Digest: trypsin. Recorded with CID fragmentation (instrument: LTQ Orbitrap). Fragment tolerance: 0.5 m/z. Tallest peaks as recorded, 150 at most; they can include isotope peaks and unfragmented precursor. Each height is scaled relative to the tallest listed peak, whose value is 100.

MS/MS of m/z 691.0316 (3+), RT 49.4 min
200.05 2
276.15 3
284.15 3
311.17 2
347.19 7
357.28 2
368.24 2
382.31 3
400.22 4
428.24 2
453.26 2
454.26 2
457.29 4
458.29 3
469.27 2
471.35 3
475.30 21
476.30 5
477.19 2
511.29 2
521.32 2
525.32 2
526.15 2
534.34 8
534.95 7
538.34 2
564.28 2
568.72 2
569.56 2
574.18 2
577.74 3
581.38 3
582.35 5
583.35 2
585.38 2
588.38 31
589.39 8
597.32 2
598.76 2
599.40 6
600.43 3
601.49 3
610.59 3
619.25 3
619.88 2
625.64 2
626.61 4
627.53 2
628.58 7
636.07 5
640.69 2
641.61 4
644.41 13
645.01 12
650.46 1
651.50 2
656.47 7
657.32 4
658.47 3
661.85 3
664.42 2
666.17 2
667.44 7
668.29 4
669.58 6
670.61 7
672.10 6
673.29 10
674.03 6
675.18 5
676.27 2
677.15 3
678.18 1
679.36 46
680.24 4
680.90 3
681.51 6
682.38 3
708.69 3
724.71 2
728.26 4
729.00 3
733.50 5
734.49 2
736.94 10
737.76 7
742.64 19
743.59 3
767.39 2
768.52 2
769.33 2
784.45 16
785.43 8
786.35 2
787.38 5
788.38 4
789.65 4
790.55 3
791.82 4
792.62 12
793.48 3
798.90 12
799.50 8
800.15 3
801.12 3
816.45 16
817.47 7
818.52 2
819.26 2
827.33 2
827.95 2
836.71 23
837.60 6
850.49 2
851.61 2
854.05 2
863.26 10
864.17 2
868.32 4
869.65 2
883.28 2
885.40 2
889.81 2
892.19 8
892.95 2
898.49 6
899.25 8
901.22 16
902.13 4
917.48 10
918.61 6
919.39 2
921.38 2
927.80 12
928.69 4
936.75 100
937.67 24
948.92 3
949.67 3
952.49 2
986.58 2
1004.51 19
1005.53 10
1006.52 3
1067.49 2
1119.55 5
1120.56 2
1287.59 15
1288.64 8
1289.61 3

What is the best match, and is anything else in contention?
AKAEAQGKPADSTEVLQATR, secure, 99%

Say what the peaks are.
276.15 [y2], 347.19 [y3], 475.30 [y4], 588.38 [y5], 816.45 [y7], 917.48 [y8], 1004.51 [y9], 1119.55 [y10], 1287.59 [y12], 644.41 [y12++], 736.94 [y14++], 836.71 [y16++], 901.22 [y17++], 936.75 [y18++], 400.22 [b4], 471.35 [b5], 599.40 [b6], 784.45 [b8], 577.74 [b12++], 742.64 [b15++], 798.90 [b16++], 863.26 [b17++], 898.49 [b18++], 457.29 [y4-H2O], 453.26 [b5-H2O], 534.34 [b11++ or y15+++], 476.30 [y4 iso1], 589.39 [y5 iso1], 785.43 [b8 iso1], 817.47 [y7 iso1], 918.61 [y8 iso1], 1005.53 [y9 iso1], 1120.56 [y10 iso1], 1288.64 [y12 iso1]

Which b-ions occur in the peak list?
b4, b5, b6, b8, b12, b15, b16, b17 and b18.

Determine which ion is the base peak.
The peak at m/z 936.75 comes from y18++, that is, the last 18 residues (AEAQGKPADSTEVLQATR), charge 2+.